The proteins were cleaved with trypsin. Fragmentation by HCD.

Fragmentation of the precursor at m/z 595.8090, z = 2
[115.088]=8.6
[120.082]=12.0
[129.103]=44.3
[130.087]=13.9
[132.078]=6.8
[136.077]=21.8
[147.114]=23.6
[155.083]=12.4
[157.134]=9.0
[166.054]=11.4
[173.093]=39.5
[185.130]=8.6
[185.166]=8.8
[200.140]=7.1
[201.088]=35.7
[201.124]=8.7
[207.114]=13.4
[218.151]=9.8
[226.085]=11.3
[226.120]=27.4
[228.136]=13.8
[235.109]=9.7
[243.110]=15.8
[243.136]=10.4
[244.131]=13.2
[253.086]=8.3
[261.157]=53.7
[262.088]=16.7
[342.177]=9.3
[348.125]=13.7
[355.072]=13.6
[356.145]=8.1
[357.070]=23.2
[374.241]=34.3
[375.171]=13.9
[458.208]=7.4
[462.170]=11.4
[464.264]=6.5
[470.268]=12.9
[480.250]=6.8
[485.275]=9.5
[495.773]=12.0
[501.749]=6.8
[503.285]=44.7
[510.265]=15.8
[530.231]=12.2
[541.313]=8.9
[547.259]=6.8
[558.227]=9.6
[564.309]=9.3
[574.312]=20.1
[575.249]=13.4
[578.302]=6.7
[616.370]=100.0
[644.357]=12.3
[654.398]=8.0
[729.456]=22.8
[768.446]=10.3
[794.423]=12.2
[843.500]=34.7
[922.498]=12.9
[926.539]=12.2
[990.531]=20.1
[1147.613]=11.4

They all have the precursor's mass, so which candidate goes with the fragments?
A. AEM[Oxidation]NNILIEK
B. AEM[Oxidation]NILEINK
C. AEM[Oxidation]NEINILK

Result: B, AEM[Oxidation]NILEINK. Matched b and y ions per candidate: 8 for A, 13 for B and 8 for C.

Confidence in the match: 99%
Fragment annotation: 129.103 is y1-H2O | 130.087 is y1-NH3 | 147.114 is y1 | 173.093 is a2 | 200.140 is int NI-CO | 201.088 is b2 | 228.136 is int NI | 243.136 is int LE | 244.131 is y2-NH3 | 261.157 is y2 | 262.088 is int M[Oxidation]N | 348.125 is b3 | 374.241 is y3 | 375.171 is int M[Oxidation]NI | 462.170 is b4 | 485.275 is y4-H2O | 495.773 is y8++ | 503.285 is y4 | 547.259 is a5 | 558.227 is b5-NH3 | 575.249 is b5 | 616.370 is y5 | 729.456 is y6 | 843.500 is y7 | 926.539 is y8-CH4SO | 990.531 is y8